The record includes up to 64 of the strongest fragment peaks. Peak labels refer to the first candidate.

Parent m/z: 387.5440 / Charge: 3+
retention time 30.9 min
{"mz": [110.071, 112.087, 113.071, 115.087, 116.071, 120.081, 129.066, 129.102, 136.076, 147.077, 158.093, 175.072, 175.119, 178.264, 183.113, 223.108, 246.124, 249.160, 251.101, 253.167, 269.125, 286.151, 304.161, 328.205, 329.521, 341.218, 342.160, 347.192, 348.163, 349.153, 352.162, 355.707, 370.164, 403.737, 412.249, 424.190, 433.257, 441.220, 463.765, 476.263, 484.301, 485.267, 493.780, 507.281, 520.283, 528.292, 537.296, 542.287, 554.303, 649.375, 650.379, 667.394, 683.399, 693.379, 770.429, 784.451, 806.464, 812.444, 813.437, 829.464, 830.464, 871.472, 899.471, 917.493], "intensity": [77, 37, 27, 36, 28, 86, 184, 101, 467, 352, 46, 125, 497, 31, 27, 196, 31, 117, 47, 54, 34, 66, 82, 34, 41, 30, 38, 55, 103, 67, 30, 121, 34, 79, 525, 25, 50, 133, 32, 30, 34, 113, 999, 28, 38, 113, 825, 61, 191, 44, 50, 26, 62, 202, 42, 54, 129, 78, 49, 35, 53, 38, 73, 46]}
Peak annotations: 175.119 y1, 304.161 y2, 441.220 y3, 554.303 y4, 355.707 y5(2+), 412.249 y6(2+), 493.780 y7(2+), 329.521 y7(3+), 537.296 y8(2+), 175.072 b2, 158.093 y1-NH3, 286.151 y2-H2O, 424.190 y3-NH3, 693.379 y5-NH3, 347.192 y5-NH3(2+), 806.464 y6-NH3, 403.737 y6-NH3(2+), 485.267 y7-NH3(2+), 528.292 y8-H2O(2+), 147.077 a2, 223.108 int. SY-CO, 251.101 int. SY, 433.257 int. YIR, 110.071 immonium H, 112.087 immonium R-NH3, 136.076 immonium Y
Candidate sequences:
1) SSYIRIHER, probable
2) SSYLRIHER, outside chance
The sequence fits with Ile and with Leu.
Mods: none; Precursor error: +0.3 ppm; Matched intensity: 74%; Order taken from the database: none

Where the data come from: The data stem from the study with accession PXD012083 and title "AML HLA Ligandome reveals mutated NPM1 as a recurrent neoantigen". The sample was taken from Homo sapiens. Cell lysis, HLA class I capture with W6/32 or HLA-DR capture with L243 on Protein A Sepharose, acetic acid elution, MWCO filtration, C18 StageTip desalting; nanoLC-MS/MS on in-house C18 columns, Orbitrap Elite (patients) or Fusion Lumos (cell lines). Sample details: clinical group: acute myeloid leukemia; extract: HLA-bound peptides (immunoprecipitation). Protease treatment was omitted before the peptides were measured. Fragmentation technique: HCD.